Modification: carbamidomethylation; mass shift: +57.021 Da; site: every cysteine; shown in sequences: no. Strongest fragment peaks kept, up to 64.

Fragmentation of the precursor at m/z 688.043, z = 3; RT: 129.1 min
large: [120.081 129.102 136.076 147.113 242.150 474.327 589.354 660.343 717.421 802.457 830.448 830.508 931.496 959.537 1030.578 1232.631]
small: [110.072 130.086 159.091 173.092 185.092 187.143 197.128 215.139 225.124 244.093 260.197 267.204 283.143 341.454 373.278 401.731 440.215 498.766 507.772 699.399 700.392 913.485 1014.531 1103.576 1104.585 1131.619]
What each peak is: y1 at 147.113 | y2 at 260.197 | y3 at 373.278 | y3^2 at 187.143 | y4 at 474.327 | y5 at 589.354 | y6 at 717.421 | y7 at 830.508 | y8 at 959.537 | y9 at 1030.578 | y10 at 1131.619 | b2 at 242.150 | b5 at 660.343 | b7 at 830.448 | b8 at 931.496 | b10 at 1103.576 | b11 at 1232.631 | y1-H2O at 129.102 | y1-NH3 at 130.086 | y6-H2O at 699.399 | y6-NH3 at 700.392 | b2-NH3 at 225.124 | b8-H2O at 913.485 | b9-H2O at 1014.531 | b9-H2O^2 at 507.772 | a7 at 802.457 | int. TA at 173.092 | int. IT-H2O at 197.128 | int. IT at 215.139 | int. QD at 244.093 | Imm-F at 120.081 | b10 13C at 1104.585
Proposed sequence: LQFRDGITTAEIQDTLIK
ID confidence: firm
Calculated mass: 2061.1106 Da; Matched intensity: 85%; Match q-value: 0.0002; From protein: Ribonucleoside-diphosphate reductase (NAMH_0403, B9L868); Observed mass: 2061.107 Da; Order not shown by the fragments: L1-Q2, F3-D5, G6-I7

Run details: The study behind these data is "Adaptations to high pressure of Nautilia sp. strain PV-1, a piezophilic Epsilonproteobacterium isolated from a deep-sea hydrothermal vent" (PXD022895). The sample was prepared from Nautilia sp. PV-1. Conditions of this sample: strain: PV-1; material: cells; genome: NZ_CP026530. Peptides were produced with trypsin as the protease. Which instrument? Q Exactive HF.